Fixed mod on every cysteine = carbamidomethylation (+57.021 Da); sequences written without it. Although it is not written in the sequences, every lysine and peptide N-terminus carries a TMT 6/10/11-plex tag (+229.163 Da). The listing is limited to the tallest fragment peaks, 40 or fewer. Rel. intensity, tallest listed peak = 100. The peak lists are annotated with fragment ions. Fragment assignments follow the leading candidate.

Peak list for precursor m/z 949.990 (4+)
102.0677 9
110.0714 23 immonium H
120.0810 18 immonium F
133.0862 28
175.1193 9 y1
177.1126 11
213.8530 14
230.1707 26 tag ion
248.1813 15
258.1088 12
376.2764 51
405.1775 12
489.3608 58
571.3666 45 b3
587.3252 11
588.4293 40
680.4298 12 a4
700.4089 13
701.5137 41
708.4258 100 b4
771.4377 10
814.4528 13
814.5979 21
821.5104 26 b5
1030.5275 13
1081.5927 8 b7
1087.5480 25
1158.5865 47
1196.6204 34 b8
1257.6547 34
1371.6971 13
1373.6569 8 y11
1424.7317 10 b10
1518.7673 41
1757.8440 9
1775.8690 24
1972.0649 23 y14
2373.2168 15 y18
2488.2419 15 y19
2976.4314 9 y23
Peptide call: VIEHIMEDLDTNADKQLSFEEFIMLMAR 90%
Modifications: only the fixed ones
Elemental formula: C162[13C]8H272N38[15N]2O51S3
Calculated mass: 3795.9291 Da
Share of listed intensity explained: 40%
Cleavages seen: 10 of 27
Source protein: Protein S100-A9 (S100A9, P06702)
Protein positions: 58-85
Protein's organism: Homo sapiens
Measured neutral mass: 3795.931 Da
Residues whose order the peaks leave open: V1-E3, M6-E7, T11-D14, K15-L17, S18-A27

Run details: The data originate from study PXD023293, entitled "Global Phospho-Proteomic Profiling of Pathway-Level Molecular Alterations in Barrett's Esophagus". This one is from Homo sapiens. Recorded for this sample: material: esophageal biopsy; multiplexed: Barrett's esophagus, paired adjacent normal and non-Barrett's control biopsies. The proteins had been digested by trypsin. Instrument: Q Exactive HF-X. These are deconvoluted peaks, so an ion of higher charge, the precursor included, can appear at its 1+ m/z.